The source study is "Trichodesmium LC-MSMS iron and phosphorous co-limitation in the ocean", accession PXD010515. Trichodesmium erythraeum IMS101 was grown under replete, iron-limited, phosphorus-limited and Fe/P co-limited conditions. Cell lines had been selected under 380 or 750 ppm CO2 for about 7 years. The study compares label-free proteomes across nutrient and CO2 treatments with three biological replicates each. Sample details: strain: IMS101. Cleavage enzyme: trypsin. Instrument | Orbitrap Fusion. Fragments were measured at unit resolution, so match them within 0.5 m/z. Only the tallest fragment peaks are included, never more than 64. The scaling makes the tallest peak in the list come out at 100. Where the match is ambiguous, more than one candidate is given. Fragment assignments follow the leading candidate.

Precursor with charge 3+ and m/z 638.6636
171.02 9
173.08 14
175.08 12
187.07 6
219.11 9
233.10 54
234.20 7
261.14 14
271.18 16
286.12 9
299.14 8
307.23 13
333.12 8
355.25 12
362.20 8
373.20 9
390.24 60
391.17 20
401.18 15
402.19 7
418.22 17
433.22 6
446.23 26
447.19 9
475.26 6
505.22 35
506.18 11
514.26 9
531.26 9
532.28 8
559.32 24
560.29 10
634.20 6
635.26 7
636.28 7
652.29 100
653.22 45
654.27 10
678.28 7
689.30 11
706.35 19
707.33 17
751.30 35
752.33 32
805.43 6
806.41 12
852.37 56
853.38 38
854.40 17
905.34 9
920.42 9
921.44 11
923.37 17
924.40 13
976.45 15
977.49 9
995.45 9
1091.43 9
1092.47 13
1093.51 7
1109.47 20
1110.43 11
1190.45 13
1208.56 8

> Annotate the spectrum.
- 175.08: y_1
- 390.24: y_3
- 505.22: y_4
- 652.29: y_5
- 751.30: y_6
- 852.37: y_7
- 923.37: y_8
- 1109.47: y_10
- 1208.56: y_11
- 261.14: b_2
- 446.23: b_5
- 559.32: b_6
- 706.35: b_7
- 805.43: b_8
- 920.42: b_9
- 806.41: b_16++
- 286.12: y_2-NH3
- 373.20: y_3-NH3
- 634.20: y_5-H2O
- 635.26: y_5-NH3
- 905.34: y_8-H2O
- 976.45: y_9-H2O
- 1092.47: y_10-NH3
- 233.10: a_2
- 418.22: a_5
- 531.26: a_6
- 391.17: y_3 isotope
- 447.19: b_5 isotope
- 506.18: y_4 isotope
- 560.29: b_6 isotope
- 653.22: y_5 isotope
- 853.38: y_7 isotope
- 924.40: y_8 isotope
- 977.49: y_9-H2O isotope
- 1093.51: y_10-NH3 isotope
- 1110.43: y_10 isotope

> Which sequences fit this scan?
FLGGALFVDAATVFDSQR [0.99]

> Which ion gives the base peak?
Ion y_5 is the peak at m/z 652.29: the last 5 residues (FDSQR), charge 1+.

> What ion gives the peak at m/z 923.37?
m/z: 923.37 | Ion: y_8 | Description: the last 8 residues (ATVFDSQR), charge 1+

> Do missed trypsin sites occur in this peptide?
None present.

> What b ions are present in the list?
b2, b5, b6, b7, b8, b9 and b16.